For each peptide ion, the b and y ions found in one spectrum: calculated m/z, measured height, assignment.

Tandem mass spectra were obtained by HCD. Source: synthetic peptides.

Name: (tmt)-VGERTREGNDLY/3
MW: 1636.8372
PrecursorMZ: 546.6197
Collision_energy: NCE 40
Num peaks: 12
182.081 999 y1
295.165 125 y2
329.239 312 b1
336.206 312 b4++
386.260 312 b2
464.780 125 b6++
515.303 375 b3
557.812 250 b8++
562.278 125 y9++
614.833 312 b9++
655.310 312 y11++
672.347 624 b10++

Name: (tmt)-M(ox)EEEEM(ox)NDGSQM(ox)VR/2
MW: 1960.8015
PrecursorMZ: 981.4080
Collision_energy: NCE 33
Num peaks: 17
175.119 350 y1
274.187 70 y2
377.206 170 b1
421.223 40 y3
506.248 120 b2
549.281 40 y4
635.291 150 b3
636.313 50 y5
693.335 999 y6
764.333 110 b4
808.362 50 y7
893.376 160 b5
922.405 60 y8
1069.440 40 y9
1269.481 120 b8
1327.525 30 y11
1456.568 30 y12

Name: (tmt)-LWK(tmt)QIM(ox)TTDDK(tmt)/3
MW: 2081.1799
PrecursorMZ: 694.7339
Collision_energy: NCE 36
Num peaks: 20
343.254 500 b1
376.276 874 y1
443.799 312 b3++
491.303 562 y2
507.829 999 b4++
529.334 187 b2
564.371 749 b5++
637.888 125 b6++
688.412 62 b7++
707.377 500 y4
777.434 62 y9++
796.450 62 b9++
808.425 437 y5
853.963 125 b10++
870.474 125 y10++
886.591 62 b3
955.460 125 y6
1014.650 125 b4
1127.734 62 b5
1706.919 125 b10

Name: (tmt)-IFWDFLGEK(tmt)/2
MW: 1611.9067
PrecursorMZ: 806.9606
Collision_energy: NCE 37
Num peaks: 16
343.254 999 b1
376.276 549 y1
490.323 659 b2
505.318 170 y2
562.340 789 y3
675.424 350 y4
676.402 230 b3
791.429 929 b4
822.492 699 y5
937.519 350 y6
938.497 460 b5
1051.581 200 b6
1108.603 90 b7
1123.599 270 y7
1237.646 110 b8
1270.667 400 y8

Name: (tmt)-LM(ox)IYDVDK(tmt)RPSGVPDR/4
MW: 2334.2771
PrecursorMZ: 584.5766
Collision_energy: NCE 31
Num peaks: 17
175.119 313 y1
343.254 30 b1
387.199 15 y3
414.249 999 y9+++
485.614 581 y11+++
490.290 15 b2
536.978 45 b9+++
543.289 15 y5
569.329 626 b10+++
603.374 30 b3
620.870 15 y9++
650.369 45 b13+++
665.017 15 y15+++
721.062 283 b15+++
881.464 149 b5
883.474 15 y8
1095.559 164 b7

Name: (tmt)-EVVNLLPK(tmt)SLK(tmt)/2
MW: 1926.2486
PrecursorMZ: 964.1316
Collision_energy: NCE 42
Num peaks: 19
359.213 999 b1
376.276 250 y1
458.281 629 b2
489.360 80 y2
515.855 130 y5++
557.350 420 b3
576.392 170 y3
628.939 10 y7++
671.393 869 b4
676.439 20 b8++
784.477 450 b5
897.561 180 b6
933.650 40 y4
994.613 10 b7
1030.703 509 y5
1143.786 70 y6
1256.871 20 y7
1370.914 30 y8
1469.982 20 y9

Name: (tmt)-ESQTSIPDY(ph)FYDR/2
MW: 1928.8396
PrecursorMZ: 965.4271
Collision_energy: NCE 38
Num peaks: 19
175.119 999 y1
290.146 160 y2
359.213 529 b1
446.245 230 b2
453.209 110 y3
574.303 310 b3
600.278 80 y4
675.351 290 b4
762.383 789 b5
843.307 579 y5
875.467 509 b6
1055.387 539 y7
1087.547 220 b8
1168.471 80 y8
1255.503 100 y9
1330.577 20 b9
1356.551 70 y10
1571.641 80 y12
1755.735 40 b12

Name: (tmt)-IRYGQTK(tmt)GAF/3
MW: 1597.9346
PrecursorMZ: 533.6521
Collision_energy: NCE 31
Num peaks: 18
166.086 999 y1
237.123 272 y2
250.181 530 b2++
343.254 303 b1
360.224 303 b4++
424.253 303 b5++
474.777 106 b6++
499.355 106 b2
628.851 242 y9++
651.403 651 y4
653.406 212 b7++
681.917 136 b8++
717.435 136 b9++
719.440 257 b4
752.450 939 y5
880.509 151 y6
937.530 257 y7
1100.594 197 y8